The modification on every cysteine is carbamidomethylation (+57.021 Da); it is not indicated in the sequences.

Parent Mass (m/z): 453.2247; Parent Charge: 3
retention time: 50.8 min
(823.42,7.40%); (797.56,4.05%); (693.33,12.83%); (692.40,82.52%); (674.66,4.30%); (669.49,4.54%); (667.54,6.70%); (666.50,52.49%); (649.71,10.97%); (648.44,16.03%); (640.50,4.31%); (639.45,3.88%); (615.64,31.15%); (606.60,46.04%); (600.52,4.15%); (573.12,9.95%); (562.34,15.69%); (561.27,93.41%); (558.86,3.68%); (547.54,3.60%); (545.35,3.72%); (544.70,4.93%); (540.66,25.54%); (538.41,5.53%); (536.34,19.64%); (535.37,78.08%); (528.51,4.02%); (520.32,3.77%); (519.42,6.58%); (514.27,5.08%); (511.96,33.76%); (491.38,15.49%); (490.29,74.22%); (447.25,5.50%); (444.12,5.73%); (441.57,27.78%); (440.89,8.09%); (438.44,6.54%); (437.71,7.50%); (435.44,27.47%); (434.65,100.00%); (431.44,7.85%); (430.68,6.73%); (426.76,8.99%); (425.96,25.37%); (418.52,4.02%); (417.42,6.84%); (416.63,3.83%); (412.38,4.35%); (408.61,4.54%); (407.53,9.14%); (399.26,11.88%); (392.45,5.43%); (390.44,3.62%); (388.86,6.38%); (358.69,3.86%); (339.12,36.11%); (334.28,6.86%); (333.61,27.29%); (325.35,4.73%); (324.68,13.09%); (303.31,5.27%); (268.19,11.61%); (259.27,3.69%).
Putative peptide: RAFDAMMTMRK (0.99)
Modifications: none
Molecular formula: C56H96N18O15S3
Calculated monoisotopic mass: 1356.6465 Da
Explained intensity: 65%
Cleavages seen: 6 of 10
Protein: VOC family protein (HB770_15310, A0A7G6RK34)
Position in protein: 135-145
Species: Rhizobium leguminosarum
Order not fixed by the main ion series: R1-D4, T8-M9
Peak annotations:
(823.42,7.40%) [b7]; (797.56,4.05%) [y6]; (693.33,12.83%) [b6 iso1]; (692.40,82.52%) [b6]; (674.66,4.30%) [?]; (669.49,4.54%) [?]; (667.54,6.70%) [y5 iso1]; (666.50,52.49%) [y5]; (649.71,10.97%) [?]; (648.44,16.03%) [y5-18]; (640.50,4.31%) [?]; (639.45,3.88%) [?]; (615.64,31.15%) [?]; (606.60,46.04%) [b10(2+)]; (600.52,4.15%) [?]; (573.12,9.95%) [?]; (562.34,15.69%) [b5 iso1]; (561.27,93.41%) [b5]; (558.86,3.68%) [?]; (547.54,3.60%) [?]; (545.35,3.72%) [?]; (544.70,4.93%) [?]; (540.66,25.54%) [?]; (538.41,5.53%) [?]; (536.34,19.64%) [y4 iso1]; (535.37,78.08%) [y4]; (528.51,4.02%) [?]; (520.32,3.77%) [?]; (519.42,6.58%) [?]; (514.27,5.08%) [?]; (511.96,33.76%) [?]; (491.38,15.49%) [b4 iso1]; (490.29,74.22%) [b4]; (447.25,5.50%) [?]; (444.12,5.73%) [?]; (441.57,27.78%) [?]; (440.89,8.09%) [?]; (438.44,6.54%) [?]; (437.71,7.50%) [?]; (435.44,27.47%) [?]; (434.65,100.00%) [y7(2+)]; (431.44,7.85%) [?]; (430.68,6.73%) [?]; (426.76,8.99%) [?]; (425.96,25.37%) [y7-18(2+)]; (418.52,4.02%) [?]; (417.42,6.84%) [?]; (416.63,3.83%) [?]; (412.38,4.35%) [b7(2+)]; (408.61,4.54%) [?]; (407.53,9.14%) [?]; (399.26,11.88%) [y6(2+)]; (392.45,5.43%) [?]; (390.44,3.62%) [?]; (388.86,6.38%) [?]; (358.69,3.86%) [?]; (339.12,36.11%) [?]; (334.28,6.86%) [?]; (333.61,27.29%) [y5(2+)]; (325.35,4.73%) [?]; (324.68,13.09%) [y5-18(2+)]; (303.31,5.27%) [y2]; (268.19,11.61%) [y4(2+)]; (259.27,3.69%) [?].

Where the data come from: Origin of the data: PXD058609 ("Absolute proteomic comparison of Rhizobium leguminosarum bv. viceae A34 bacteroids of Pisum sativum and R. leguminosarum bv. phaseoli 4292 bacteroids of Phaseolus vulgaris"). Bacteroid proteomes of near isogenic Rhizobium leguminosarum strains were compared between pea nodules (bv. viciae A34) and common bean nodules (bv. phaseoli 4292). Absolute protein abundance was measured with a Hi3 spike-in standard, using three biological replicates each run three times. The digestion used trypsin. Precursors were fragmented using CID; instrument: LTQ Orbitrap. Fragment tolerance: 0.5 m/z.